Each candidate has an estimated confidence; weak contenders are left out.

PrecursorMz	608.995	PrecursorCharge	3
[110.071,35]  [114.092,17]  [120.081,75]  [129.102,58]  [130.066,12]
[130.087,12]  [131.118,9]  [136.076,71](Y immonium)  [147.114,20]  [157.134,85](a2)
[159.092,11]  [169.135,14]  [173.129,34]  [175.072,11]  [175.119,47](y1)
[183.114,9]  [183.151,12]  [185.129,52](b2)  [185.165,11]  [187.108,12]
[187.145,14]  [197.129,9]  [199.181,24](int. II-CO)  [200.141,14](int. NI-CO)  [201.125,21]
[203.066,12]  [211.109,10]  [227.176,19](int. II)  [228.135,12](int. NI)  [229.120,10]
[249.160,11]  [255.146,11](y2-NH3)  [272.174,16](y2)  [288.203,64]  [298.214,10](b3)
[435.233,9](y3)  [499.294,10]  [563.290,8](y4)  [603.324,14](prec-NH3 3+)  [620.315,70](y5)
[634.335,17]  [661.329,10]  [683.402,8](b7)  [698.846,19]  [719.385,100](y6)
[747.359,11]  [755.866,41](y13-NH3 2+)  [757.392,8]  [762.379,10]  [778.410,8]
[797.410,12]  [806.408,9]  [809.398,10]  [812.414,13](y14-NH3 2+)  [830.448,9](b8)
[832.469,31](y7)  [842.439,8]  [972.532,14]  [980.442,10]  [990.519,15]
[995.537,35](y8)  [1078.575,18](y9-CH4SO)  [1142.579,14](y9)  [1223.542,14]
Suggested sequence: AIIASNIM[Oxidation]YIVGQYPR [0.99]
Modifications: oxidation on M8
Elemental formula: C83H133N21O23S
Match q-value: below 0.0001
Protein: Exportin-1 (XPO1, O14980)
Neutral mass: 1823.963 Da
Order taken from the database: A1-I2, A4-I7

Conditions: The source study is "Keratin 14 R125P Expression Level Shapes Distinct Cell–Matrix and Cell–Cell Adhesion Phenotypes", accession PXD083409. Sampled organism(s): Homo sapiens. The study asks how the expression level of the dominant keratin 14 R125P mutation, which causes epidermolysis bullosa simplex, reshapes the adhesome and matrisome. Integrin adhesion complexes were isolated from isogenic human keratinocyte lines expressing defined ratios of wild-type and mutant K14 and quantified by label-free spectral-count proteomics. Proteolytic enzyme: trypsin. Mass spectrometer: Q Exactive HF.